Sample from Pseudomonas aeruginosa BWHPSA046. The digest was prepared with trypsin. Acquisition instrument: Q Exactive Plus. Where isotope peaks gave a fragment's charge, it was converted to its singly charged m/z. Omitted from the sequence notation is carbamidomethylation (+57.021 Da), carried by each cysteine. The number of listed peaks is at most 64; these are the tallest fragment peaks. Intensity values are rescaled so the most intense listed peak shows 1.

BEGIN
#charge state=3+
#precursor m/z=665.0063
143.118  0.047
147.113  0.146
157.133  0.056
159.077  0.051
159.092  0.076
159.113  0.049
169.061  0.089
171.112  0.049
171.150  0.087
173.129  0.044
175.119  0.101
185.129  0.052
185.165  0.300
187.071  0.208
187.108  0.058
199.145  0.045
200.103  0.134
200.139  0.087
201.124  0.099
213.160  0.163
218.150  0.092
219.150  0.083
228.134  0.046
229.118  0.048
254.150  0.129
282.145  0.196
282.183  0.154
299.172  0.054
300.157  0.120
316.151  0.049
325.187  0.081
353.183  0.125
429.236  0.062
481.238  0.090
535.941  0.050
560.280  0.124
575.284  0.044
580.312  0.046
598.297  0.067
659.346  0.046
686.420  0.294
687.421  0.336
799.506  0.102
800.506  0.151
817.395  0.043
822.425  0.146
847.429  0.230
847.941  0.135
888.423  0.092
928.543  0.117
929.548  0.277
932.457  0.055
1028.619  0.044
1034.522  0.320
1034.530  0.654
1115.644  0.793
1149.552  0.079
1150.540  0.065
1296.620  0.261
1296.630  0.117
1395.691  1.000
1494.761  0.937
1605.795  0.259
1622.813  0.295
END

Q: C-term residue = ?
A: Residue: lysine (K).

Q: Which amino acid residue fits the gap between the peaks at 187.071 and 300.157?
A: The step is 113.086; leucine or isoleucine (L/I) has residue mass 113.084 and matches it.

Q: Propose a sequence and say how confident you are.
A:
1. EGLAQVVFDPDRAETFAK (prob. 99%)

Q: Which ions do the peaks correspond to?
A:
1395.69 → y12
1494.76 → y13
1034.53 → y9
1622.81 → y14
1296.62 → y11
1605.80 → y14-NH3
847.43 → y15^2
187.07 → b2
282.15 → b3-H2O
147.11 → y1
847.94 → y15^2 M+1
200.10 → internal AQ
353.18 → b4-H2O
300.16 → b3
201.12 → y2-NH3
888.42 → b16^2
218.15 → y2
481.24 → b5-H2O
169.06 → b2-H2O
200.14 → y2-H2O
171.15 → internal VV-CO
1149.55 → y10
1150.54 → y10 M+1
157.13 → internal LA-CO
299.17 → internal AQV
185.13 → internal LA
159.08 → a2
171.11 → internal GL
143.12 → internal GL-CO
580.31 → b6-H2O
228.13 → internal QV
199.15 → internal VV
575.28 → y10^2

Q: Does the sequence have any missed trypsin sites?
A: It contains 1, located after R12.

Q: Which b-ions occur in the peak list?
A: b2, b3 and b16.